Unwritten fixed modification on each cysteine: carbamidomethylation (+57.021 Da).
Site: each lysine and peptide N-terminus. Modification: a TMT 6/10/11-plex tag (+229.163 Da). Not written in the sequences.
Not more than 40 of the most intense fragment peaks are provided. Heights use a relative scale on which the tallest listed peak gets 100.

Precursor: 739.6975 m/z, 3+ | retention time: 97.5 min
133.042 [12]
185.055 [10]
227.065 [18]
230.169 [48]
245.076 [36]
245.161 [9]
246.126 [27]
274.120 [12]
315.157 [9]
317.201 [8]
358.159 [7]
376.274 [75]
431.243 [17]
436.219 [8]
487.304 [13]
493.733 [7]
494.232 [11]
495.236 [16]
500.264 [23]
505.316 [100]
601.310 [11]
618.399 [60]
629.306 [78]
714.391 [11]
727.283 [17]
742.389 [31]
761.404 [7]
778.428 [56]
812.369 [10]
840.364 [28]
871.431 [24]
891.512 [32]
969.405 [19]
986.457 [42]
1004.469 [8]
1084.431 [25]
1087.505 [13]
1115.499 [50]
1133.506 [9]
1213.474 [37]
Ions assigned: 376.274 [y1 +K], 505.316 [y2 +E], 618.399 [y3 +L], 778.428 [y4 +C], 891.512 [y5 +L], 317.201 [b1 +S], 431.243 [b2 +N], 727.283 [b4 +S[+79.9663]E], 840.364 [b5 +L], 969.405 [b6 +E], 1084.431 [b7 +D], 1213.474 [b8 +E], 487.304 [y2-H2O], 761.404 [y4-NH3], 500.264 [b3-H3PO4], 629.306 [b4-H3PO4], 742.389 [b5-H3PO4], 871.431 [b6-H3PO4], 986.457 [b7-H3PO4], 1115.499 [b8-H3PO4], 812.369 [a5], 227.065 [int ED-H2O], 245.076 [int ED], 246.126 [int LC-CO], 274.120 [int LC], 358.159 [int LED], 133.042 [imm C(cam)], 230.169 [intact tag]
Proposed sequence: SNS[+79.9663]ELEDEILCLEK
Confidence in the match: near certain, 99%
Runners-up: none
Chemical formula: C85[13C]8H156N19[15N]2O36PS
Matched intensity: 88%
Bonds covered: 12 of 13
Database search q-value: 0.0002
Measured neutral mass: 2216.071 Da
Order not fixed by the main ion series: S3-E4

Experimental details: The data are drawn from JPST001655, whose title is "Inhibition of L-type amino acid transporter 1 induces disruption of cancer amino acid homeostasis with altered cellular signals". Sampled organism(s): Homo sapiens. Experimental condition: material: biliary tract cancer cells; strain: KKU-100; time: 15 min; extract: Fe(III)-IMAC phosphopeptide enrichment. Proteolysis: trypsin. Spectra from Q Exactive.